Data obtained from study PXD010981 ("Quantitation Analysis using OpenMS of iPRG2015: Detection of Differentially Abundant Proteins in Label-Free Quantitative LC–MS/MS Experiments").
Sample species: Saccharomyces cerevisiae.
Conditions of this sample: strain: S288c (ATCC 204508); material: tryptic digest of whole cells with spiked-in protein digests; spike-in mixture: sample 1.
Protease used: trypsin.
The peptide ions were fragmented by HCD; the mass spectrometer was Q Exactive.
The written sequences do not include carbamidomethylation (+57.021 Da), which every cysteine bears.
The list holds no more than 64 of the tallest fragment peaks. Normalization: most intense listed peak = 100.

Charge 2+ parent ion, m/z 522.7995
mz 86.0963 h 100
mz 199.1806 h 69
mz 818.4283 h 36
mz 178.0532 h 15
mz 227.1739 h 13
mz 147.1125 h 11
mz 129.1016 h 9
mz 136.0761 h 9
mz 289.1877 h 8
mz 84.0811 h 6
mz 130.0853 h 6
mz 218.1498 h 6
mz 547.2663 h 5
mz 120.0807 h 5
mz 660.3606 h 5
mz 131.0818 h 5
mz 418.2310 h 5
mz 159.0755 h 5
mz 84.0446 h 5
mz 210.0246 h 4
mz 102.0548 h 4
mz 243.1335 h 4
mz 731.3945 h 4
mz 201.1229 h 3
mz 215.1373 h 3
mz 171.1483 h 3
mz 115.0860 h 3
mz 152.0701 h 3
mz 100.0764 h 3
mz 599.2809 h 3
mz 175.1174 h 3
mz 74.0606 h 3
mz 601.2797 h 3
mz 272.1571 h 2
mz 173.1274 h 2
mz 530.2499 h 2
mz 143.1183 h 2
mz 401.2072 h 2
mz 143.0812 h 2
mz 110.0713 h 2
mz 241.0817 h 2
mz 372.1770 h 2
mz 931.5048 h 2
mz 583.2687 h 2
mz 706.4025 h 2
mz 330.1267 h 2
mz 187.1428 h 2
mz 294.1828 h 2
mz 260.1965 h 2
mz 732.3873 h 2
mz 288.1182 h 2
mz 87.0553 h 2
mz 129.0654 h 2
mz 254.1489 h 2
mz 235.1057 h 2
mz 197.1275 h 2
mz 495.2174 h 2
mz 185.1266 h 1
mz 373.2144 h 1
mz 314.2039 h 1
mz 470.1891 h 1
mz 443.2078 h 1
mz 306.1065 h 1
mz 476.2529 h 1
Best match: LISALEEAAK (confidence 99%)
Modifications: none | Precursor error: -1.7 ppm | Bond coverage: 9 of 9 | Source protein: Peroxisomal membrane protein import receptor PEX19 (PEX19, Q07418) | Location: 100-109 | Protein's organism: Saccharomyces cerevisiae | Observed mass: 1043.584 Da | Stretches of unproven order: none
Matched peaks: 147.1125 is y1; 218.1498 is y2; 289.1877 is y3; 418.2310 is y4; 547.2663 is y5; 660.3606 is y6; 731.3945 is y7; 818.4283 is y8; 931.5048 is y9; 227.1739 is b2; 314.2039 is b3; 129.1016 is y1-18; 130.0853 is y1-17; 201.1229 is y2-17; 272.1571 is y3-17; 401.2072 is y4-17; 530.2499 is y5-17; 199.1806 is a2; 115.0860 is int. AA-28; 131.0818 is int. SA-28; 143.0812 is int. AA; 159.0755 is int. SA; 185.1266 is int. AL; 215.1373 is int. LE-28; 243.1335 is int. LE; 330.1267 is int. EEA; 372.1770 is int. LEE; 84.0446 is imm E-18; 84.0811 is imm K-17; 86.0963 is imm L/I; 102.0548 is imm E